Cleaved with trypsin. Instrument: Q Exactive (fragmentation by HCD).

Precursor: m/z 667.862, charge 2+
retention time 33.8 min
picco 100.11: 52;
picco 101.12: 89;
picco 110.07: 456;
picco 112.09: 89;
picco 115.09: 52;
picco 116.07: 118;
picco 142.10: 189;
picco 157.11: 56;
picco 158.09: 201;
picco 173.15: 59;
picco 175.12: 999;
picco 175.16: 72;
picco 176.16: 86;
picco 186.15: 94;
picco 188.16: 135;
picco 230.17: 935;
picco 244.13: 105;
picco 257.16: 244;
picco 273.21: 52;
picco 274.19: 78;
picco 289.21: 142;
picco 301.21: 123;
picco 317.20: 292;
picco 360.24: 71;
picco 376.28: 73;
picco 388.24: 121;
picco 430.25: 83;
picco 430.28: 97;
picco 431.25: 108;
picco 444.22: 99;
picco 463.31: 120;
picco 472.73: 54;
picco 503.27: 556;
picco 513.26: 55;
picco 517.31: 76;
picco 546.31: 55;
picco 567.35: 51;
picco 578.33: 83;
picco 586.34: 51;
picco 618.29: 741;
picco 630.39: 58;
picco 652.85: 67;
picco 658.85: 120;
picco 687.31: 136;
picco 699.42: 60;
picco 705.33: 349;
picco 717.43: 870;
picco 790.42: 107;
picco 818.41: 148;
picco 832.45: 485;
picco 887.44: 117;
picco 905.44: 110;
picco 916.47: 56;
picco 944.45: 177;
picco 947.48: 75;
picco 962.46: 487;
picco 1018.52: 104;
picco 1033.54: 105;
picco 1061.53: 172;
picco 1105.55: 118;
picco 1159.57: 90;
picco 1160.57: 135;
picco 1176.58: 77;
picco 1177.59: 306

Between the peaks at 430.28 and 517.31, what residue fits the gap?
The gap amounts to 87.03; the matching residue is serine (S) at residue mass 87.03.

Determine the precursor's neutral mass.
1333.709 Da. Working: subtract the proton mass 1.00728 from the m/z, then multiply by 2.

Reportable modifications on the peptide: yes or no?
Yes, the following: a TMT 6/10/11-plex tag on the N-terminus.

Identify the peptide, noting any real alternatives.
(tmt)-SADDSLSGVVR
P(correct): 99%

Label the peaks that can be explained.
y1 at 175.12, y2 at 274.19, y4 at 430.28, y5 at 517.31, y6 at 630.39, y7 at 717.43, y8 at 832.45, y9 at 947.48, y10 at 1018.52, b1 at 317.20, b2 at 388.24, b3 at 503.27, b4 at 618.29, b5 at 705.33, b6 at 818.41, b7 at 905.44, b8 at 962.46, b9 at 1061.53, y1-H2O at 157.11, y1-NH3 at 158.09, y2-NH3 at 257.16, y7-H2O at 699.42, b5-H2O at 687.31, b7-H2O at 887.44, b8-H2O at 944.45, a1 at 289.21, a2 at 360.24, a6 at 790.42, a9 at 1033.54, precursor-H2O++ at 658.85, internal-SGV at 244.13, immonium R-NH3 at 112.09, cleaved tag at 230.17

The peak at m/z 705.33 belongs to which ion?
mz=705.33; ion=b5; description=the first 5 residues (SADDS), charge 1+